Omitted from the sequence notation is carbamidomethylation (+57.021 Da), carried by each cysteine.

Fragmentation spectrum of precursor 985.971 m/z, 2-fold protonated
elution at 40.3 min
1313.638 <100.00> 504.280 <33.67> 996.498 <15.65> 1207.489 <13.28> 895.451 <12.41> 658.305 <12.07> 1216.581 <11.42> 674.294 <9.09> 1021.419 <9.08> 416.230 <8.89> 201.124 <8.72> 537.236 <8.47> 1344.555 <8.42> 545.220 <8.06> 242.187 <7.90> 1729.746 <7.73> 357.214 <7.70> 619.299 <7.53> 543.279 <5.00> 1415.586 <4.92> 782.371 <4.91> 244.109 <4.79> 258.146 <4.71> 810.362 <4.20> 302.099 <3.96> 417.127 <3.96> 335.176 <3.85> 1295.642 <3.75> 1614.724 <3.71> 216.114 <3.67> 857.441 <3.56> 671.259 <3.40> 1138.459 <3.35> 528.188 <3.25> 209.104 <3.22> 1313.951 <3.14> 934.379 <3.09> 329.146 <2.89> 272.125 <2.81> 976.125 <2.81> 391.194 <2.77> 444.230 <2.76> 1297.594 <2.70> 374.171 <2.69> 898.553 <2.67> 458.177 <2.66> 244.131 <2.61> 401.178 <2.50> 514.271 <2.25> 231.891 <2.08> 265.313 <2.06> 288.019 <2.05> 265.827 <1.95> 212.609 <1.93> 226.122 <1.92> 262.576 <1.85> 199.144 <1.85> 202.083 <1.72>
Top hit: LKDGEDPGYTLYDLSER (99%)
Mods: none; Formula: C86H131N21O32; Theoretical neutral mass: 1969.9269 Da; Matched intensity: 62%; Bond coverage: 11 of 16; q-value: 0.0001; Neutral mass: 1969.927 Da; Residues whose order the peaks leave open: L1-K2, G4-E5, G8-Y9, S15-R17
Matched peaks: int LS = 201.124; b2 = 242.187; int KD = 244.131; int DGE = 302.099; b3 = 357.214; y3-NH3 = 374.171; y3 = 391.194; int DGED = 417.127; y4 = 504.280; b5 = 543.279; y5 = 619.299; b6 = 658.305; y6 = 782.371; y7 = 895.451; y8 = 996.498; y10 = 1216.581; y11-H2O = 1295.642; y11 = 1313.638; y14 = 1614.724; y15 = 1729.746

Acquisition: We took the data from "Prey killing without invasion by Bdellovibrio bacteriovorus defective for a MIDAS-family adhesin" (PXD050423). Sample details: organism: Escherichia coli prey with Bdellovibrio bacteriovorus predator; strain: B. bacteriovorus HD100 Δbd0875 on E. coli S17-1; material: empty bdelloplasts enriched by Percoll gradient; genotype: predator deletion of bd0875 (MIDAS adhesin). Digestion protease: trypsin. Fragment spectra were generated by HCD and measured on Q Exactive.